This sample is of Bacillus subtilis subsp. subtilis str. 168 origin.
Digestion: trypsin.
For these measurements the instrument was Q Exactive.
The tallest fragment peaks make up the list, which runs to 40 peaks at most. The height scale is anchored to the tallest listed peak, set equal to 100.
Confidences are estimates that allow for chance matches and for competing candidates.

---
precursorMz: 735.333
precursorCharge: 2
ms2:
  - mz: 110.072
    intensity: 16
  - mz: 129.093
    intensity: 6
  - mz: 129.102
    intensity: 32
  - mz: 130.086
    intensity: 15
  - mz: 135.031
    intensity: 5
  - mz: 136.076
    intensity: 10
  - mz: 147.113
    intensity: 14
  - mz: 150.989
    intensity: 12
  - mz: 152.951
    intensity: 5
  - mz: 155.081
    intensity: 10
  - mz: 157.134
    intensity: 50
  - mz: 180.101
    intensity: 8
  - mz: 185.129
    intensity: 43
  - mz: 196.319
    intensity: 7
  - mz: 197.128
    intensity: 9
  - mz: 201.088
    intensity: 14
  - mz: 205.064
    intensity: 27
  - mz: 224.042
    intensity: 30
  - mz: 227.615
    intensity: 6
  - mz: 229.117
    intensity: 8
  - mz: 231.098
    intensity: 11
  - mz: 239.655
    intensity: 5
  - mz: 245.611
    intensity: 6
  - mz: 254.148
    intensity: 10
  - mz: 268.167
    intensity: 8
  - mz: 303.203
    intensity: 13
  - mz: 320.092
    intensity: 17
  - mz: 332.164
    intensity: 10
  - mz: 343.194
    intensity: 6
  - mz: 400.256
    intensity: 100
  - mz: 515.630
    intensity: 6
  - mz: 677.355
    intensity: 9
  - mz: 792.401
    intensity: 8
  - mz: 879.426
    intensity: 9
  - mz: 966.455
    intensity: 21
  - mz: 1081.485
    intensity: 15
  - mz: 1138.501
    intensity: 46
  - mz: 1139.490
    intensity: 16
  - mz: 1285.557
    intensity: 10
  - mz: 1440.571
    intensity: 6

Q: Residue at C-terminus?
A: Lysine [K].

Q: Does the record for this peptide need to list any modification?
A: Yes, report oxidation on M3.

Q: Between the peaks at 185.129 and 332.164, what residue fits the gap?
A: Gap: 147.035 | Match: methionine (M) with oxidation | Residue mass: 147.035

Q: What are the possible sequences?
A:
#1 ALM[Oxidation]GDSSDNYPGVK, 0.99

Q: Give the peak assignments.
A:
147.113 y_1 +K
303.203 y_3 +GV
400.256 y_4 +P
677.355 y_6 +NY
879.426 y_8 +SD
966.455 y_9 +S
1081.485 y_10 +D
1138.501 y_11 +G
185.129 b_2 +AL
332.164 b_3 +M[Oxidation]
129.102 y_1-H2O
130.086 y_1-NH3
268.167 b_3-CH4SO
157.134 a_2
155.081 PG internal
205.064 M[Oxidation]G internal
320.092 M[Oxidation]GD internal
136.076 immonium Y